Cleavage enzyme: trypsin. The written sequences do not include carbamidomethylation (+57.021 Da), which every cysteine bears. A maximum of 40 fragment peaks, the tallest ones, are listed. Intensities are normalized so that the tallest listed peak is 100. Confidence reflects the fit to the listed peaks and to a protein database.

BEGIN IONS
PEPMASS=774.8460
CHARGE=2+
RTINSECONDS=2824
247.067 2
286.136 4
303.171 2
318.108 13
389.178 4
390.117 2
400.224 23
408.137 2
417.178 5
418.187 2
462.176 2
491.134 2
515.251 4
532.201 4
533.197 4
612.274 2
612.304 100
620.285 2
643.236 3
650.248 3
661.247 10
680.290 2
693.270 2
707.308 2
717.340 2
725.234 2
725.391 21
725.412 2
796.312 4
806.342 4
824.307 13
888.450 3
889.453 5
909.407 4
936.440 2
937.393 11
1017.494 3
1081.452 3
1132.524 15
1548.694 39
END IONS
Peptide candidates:
1) MDAVDEYIPDPQR - 99%
Chemical formula: C66H101N17O24S
Error: -9.8 ppm
Intensity explained: 84%
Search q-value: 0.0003
Measured neutral mass: 1547.677 Da
Labelled peaks: 286.136 int. DAV, 303.171 y2, 318.108 b3, 400.224 y3, 408.137 int. DEY, 417.178 b4, 515.251 y4, 532.201 b5, 612.304 y5, 643.236 b6-H2O, 661.247 b6, 725.391 y6, 796.312 a7, 824.307 b7, 888.450 y7, 937.393 b8, 1017.494 y8, 1132.524 y9, 1548.694 p